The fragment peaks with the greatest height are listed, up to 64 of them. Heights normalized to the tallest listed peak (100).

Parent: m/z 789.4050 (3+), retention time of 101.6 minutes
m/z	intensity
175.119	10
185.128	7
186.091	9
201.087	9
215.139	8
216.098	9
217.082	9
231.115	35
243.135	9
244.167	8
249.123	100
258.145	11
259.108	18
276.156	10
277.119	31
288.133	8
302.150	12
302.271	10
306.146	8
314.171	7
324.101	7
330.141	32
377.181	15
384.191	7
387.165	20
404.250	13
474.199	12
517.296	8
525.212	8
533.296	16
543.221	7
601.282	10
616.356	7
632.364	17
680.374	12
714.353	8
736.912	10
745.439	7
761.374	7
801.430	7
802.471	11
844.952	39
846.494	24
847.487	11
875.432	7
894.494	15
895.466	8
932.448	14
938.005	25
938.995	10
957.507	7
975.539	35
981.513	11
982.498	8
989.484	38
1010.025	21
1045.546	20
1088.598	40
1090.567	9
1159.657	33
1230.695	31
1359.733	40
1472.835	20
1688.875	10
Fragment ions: 185.128 [internal-AI]; 201.087 [internal-EA]; 215.139 [internal-TL]; 216.098 [internal-AGS]; 217.082 [internal-SE]; 243.135 [internal-EI]; 249.123 [a2]; 258.145 [y2-H2O]; 259.108 [b2-H2O]; 276.156 [y2]; 277.119 [b2]; 314.171 [internal-IEA]; 330.141 [b3-H2O]; 387.165 [b4-H2O]; 404.250 [y3]; 474.199 [b5-H2O]; 533.296 [y4]; 632.364 [y5]; 680.374 [y12++]; 736.912 [y13++]; 745.439 [y6]; 801.430 [y14++]; 844.952 [y15++]; 846.494 [y7]; 894.494 [y16++]; 938.005 [y17++]; 957.507 [y8-H2O]; 975.539 [y8]; 981.513 [y18++]; 1010.025 [y19++]; 1045.546 [y20++]; 1088.598 [y9]; 1159.657 [y10]; 1230.695 [y11]; 1359.733 [y12]; 1472.835 [y13]; 1688.875 [y15]
Candidates, best first:
1) EFAGSSVSEIEAAIETLVEKEK (0.99)
Elemental formula: C103H168N24O39 | Mass error: +1.3 ppm | Matched intensity: 72% | Backbone bonds with an ion: 19 of 21 | Protein match: Myosin 29 (Esi_0079_0061, D7G6N9) | Taxon: Ectocarpus siliculosus | Precursor neutral mass: 2365.193 Da | Order taken from the database: E1-F2, E21-K22

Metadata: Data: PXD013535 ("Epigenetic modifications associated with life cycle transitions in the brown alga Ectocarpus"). The biological material was derived from Ectocarpus siliculosus. The proteins were cleaved with trypsin. Data were collected with HCD fragmentation on Q Exactive HF-X.